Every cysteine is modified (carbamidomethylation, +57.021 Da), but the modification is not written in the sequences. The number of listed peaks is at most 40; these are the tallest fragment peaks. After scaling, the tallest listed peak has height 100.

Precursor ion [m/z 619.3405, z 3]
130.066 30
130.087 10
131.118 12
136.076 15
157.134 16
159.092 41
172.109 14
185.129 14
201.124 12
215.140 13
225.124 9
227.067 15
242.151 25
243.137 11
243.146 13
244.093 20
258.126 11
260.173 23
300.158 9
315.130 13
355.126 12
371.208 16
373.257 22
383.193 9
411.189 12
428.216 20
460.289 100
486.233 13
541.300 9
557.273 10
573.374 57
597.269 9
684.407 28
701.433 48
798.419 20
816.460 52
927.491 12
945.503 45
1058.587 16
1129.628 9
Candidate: LQGEIWALEDQLSLAR(me) - highly likely, 90%
PTMs: methylation on R16
Explained intensity: 83%
Cleavages seen: 12 of 15
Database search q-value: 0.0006
Organism: Kuenenia stuttgartiensis
Neutral mass: 1855.000 Da
Order not fixed by the main ion series: L1-Q2, G3-E4, A15-R16
Labelled peaks: 157.134 int(AL-CO) | 159.092 immonium W | 172.109 y1-NH3 | 185.129 int(AL) | 201.124 int(LS) | 225.124 b2-NH3 | 242.151 b2 | 243.146 y2-NH3 | 244.093 int(DQ) | 258.126 int(WA) | 260.173 y2 | 300.158 int(GEI) | 315.130 int(QGE) | 371.208 int(IWA) | 373.257 y3 | 411.189 b4-NH3 | 428.216 b4 | 460.289 y4 | 486.233 int(GEIW) | 541.300 b5 | 573.374 y5 | 684.407 y6-NH3 | 701.433 y6 | 798.419 b7 | 816.460 y7 | 927.491 y8-H2O | 945.503 y8 | 1058.587 y9 | 1129.628 y10

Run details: The study's record names Candidatus Kuenenia stuttgartensis and Candidatus Brocadia sapporoensis. The sample: material: enrichment culture biomass. The enzyme used for digestion was trypsin. Spectra were recorded on Q Exactive using HCD fragmentation.